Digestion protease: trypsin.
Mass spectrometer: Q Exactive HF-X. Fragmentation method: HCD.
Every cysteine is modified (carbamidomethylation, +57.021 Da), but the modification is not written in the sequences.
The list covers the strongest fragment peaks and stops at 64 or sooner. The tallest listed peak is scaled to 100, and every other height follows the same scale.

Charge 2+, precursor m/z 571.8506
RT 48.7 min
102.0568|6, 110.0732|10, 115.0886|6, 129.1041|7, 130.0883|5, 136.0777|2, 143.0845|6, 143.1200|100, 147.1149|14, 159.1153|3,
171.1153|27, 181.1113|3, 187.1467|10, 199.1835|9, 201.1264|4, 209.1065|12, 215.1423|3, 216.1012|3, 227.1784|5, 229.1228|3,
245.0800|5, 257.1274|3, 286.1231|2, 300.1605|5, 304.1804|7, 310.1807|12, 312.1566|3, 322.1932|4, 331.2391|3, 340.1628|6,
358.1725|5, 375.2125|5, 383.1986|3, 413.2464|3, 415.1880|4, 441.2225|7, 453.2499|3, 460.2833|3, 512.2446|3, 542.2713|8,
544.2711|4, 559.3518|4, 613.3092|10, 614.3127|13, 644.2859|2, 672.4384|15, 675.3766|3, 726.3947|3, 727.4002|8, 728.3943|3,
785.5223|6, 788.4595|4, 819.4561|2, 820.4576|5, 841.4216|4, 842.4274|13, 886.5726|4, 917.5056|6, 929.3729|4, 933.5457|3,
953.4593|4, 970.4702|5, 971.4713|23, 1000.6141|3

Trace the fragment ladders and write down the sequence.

A neutral mass of 1141.687 Da follows from the precursor at m/z 571.8506 with charge 2+.

y ladder from the C-terminus, baseline water + proton = 19.018:
y1 147.1149: +128.0971 = K
y3 331.2391: +184.1242 = a gap consistent with A + L/I
y4 460.2833: +129.0442 = E
y5 559.3518: +99.0685 = V
y6 672.4384: +113.0866 = L/I
y7 785.5223: +113.0839 = L/I
y8 886.5726: +101.0503 = T
y9 1000.6141: +114.0415 = N
From: last y ion; to: whole peptide (MH+); difference: 142.08 = maybe A + A

b series, read from the N-terminus, beginning at a proton (1.007):
b2 143.0845: +142.0772 = maybe A + A
b3 257.1274: +114.0429 = N
b4 358.1725: +101.0451 = T

What the steps support is [142.0772 Da]NTLLVE[184.1242 Da]K; they leave the rest open. Any L could be I.

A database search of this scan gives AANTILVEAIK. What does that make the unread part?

The gap of 142.0772 is AA, calculated 142.074.
The gap of 184.1242 is AI, calculated 184.121.
Peptide mass: 1141.671 Da (calculated).

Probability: 0.99
Fragment assignments:
672.44	y6
147.11	y1
129.10	y1-H2O
785.52	y7
143.08	b2
340.16	b4-H2O
102.06	immonium E
115.09	a2
358.17	b4
130.09	y1-NH3
559.35	y5
886.57	y8
460.28	y4
331.24	y3
257.13	b3
1000.61	y9
453.25	b5-H2O
Probably mixed in: GIEDIATMYK [z=2] - b2 171.12, b3 300.16, y2 310.18, b4 415.19, y3 441.22, y4 542.27, y5 613.31, y6 726.39, y7 841.42, y8 970.47